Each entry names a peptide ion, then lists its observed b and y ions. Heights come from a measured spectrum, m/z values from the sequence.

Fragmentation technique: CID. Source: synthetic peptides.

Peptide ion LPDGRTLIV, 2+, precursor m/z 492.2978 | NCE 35
(211.144, 28) (b2)
(231.170, 48) (y2)
(270.150, 3) (b5²⁺)
(301.205, 1) (y5²⁺)
(320.674, 35) (b6²⁺)
(326.171, 23) (b3)
(329.716, 2) (y6²⁺)
(344.254, 4) (y3)
(377.216, 239) (b7²⁺)
(383.193, 5) (b4)
(387.229, 22) (y7²⁺)
(433.758, 720) (b8²⁺)
(435.756, 1000) (y8²⁺)
(445.302, 6) (y4)
(539.294, 23) (b5)
(601.403, 3) (y5)
(640.341, 37) (b6)
(658.425, 33) (y6)
(753.425, 180) (b7)
(773.452, 160) (y7)
(866.509, 98) (b8)
(870.504, 78) (y8)

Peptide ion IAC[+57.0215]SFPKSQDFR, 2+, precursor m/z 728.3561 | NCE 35
(322.187, 914) (y2)
(345.159, 41) (b3)
(390.704, 2) (y6²⁺)
(432.191, 13) (b4)
(437.214, 20) (y3)
(439.230, 24) (y7²⁺)
(446.223, 2) (b8²⁺)
(510.253, 3) (b9²⁺)
(512.764, 27) (y8²⁺)
(556.280, 134) (y9²⁺)
(565.273, 29) (y4)
(579.260, 50) (b5)
(636.296, 348) (y10²⁺)
(641.300, 8) (b11²⁺)
(652.305, 146) (y5)
(671.814, 191) (y11²⁺)
(676.312, 14) (b6)
(780.400, 42) (y6)
(804.407, 13) (b7)
(877.453, 973) (y7)
(891.439, 21) (b8)
(1019.498, 16) (b9)
(1024.521, 135) (y8)
(1111.553, 128) (y9)
(1134.525, 1000) (b10)
(1271.584, 34) (y10)
(1281.593, 13) (b11)
(1342.621, 4) (y11)

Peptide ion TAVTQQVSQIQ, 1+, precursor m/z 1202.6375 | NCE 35
(373.208, 3) (b4)
(388.219, 1) (y3)
(475.251, 2) (y4)
(501.267, 9) (b5)
(574.320, 4) (y5)
(629.325, 39) (b6)
(702.378, 20) (y6)
(728.394, 164) (b7)
(815.426, 44) (b8)
(830.437, 18) (y7)
(931.484, 16) (y8)
(943.484, 228) (b9)
(1030.553, 9) (y9)
(1056.568, 1000) (b10)
(1101.590, 1) (y10)

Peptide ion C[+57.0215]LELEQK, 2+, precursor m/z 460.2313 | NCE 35
(147.113, 28) (y1)
(259.153, 10) (y4²⁺)
(274.122, 246) (b2)
(275.171, 152) (y2)
(323.674, 7) (y5²⁺)
(380.216, 3) (y6²⁺)
(403.165, 189) (b3)
(404.214, 140) (y3)
(516.249, 53) (b4)
(517.298, 304) (y4)
(645.291, 110) (b5)
(646.341, 1000) (y5)
(759.425, 39) (y6)
(773.350, 59) (b6)

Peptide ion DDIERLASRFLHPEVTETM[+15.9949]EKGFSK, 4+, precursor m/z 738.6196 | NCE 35
(231.061, 15) (b2)
(234.145, 19) (y2)
(281.474, 3) (y7³⁺)
(283.668, 10) (y5²⁺)
(315.148, 13) (b5²⁺)
(315.157, 13) (y8³⁺)
(344.145, 10) (b3)
(348.190, 5) (y6²⁺)
(358.171, 16) (y9³⁺)
(381.213, 34) (y3)
(391.853, 5) (y10³⁺)
(407.209, 9) (b7²⁺)
(438.235, 107) (y4)
(439.570, 30) (b11³⁺)
(450.725, 9) (b8²⁺)
(467.890, 14) (y12³⁺)
(472.231, 127) (y8²⁺)
(473.188, 90) (b4)
(485.256, 39) (b12³⁺)
(500.241, 21) (y13³⁺)
(517.607, 27) (b13³⁺)
(528.775, 59) (b9²⁺)
(536.753, 36) (y9²⁺)
(560.622, 547) (b14³⁺)
(566.330, 94) (y5)
(583.622, 25) (y15³⁺)
(587.276, 89) (y10²⁺)
(593.644, 234) (b15³⁺)
(602.309, 35) (b10²⁺)
(627.327, 115) (b16³⁺)
(629.289, 27) (b5)
(632.645, 46) (y16³⁺)
(636.811, 118) (y11²⁺)
(658.852, 149) (b11²⁺)
(670.341, 204) (b17³⁺)
(695.372, 159) (y6)
(701.332, 119) (y12²⁺)
(704.024, 106) (b18³⁺)
(713.690, 248) (y18³⁺)
(727.381, 1000) (b12²⁺)
(749.858, 58) (y13²⁺)
(775.063, 49) (y20³⁺)
(813.410, 42) (b7)
(818.388, 69) (y14²⁺)
(827.097, 115) (y21³⁺)
(840.429, 320) (b14²⁺)
(842.408, 87) (y7)
(857.755, 87) (b22³⁺)
(874.930, 33) (y15²⁺)
(889.963, 276) (b15²⁺)
(900.442, 63) (b8)
(940.487, 89) (b16²⁺)
(943.455, 165) (y8)
(948.464, 56) (y16²⁺)
(1005.008, 371) (b17²⁺)
(1026.515, 12) (y17²⁺)
(1056.543, 38) (b9)
(1072.498, 73) (y9)
(1105.549, 7) (y19²⁺)
(1162.091, 47) (y20²⁺)
(1173.546, 73) (y10)
(1193.571, 60) (b20²⁺)
(1203.612, 13) (b10)
(1257.618, 9) (b21²⁺)
(1272.614, 39) (y11)
(1304.663, 1) (y22²⁺)
(1316.696, 10) (b11)
(1401.657, 5) (y12)
(1418.719, 6) (y24²⁺)
(1498.709, 4) (y13)

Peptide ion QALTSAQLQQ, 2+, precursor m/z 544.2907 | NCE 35
(200.103, 19) (b2)
(275.135, 122) (y2)
(313.187, 156) (b3)
(388.219, 296) (y3)
(414.235, 209) (b4)
(501.267, 140) (b5)
(516.278, 691) (y4)
(572.304, 235) (b6)
(587.315, 83) (y5)
(674.347, 125) (y6)
(700.362, 407) (b7)
(775.394, 225) (y7)
(813.446, 364) (b8)
(888.479, 27) (y8)
(941.505, 1000) (b9)
(959.516, 20) (y9)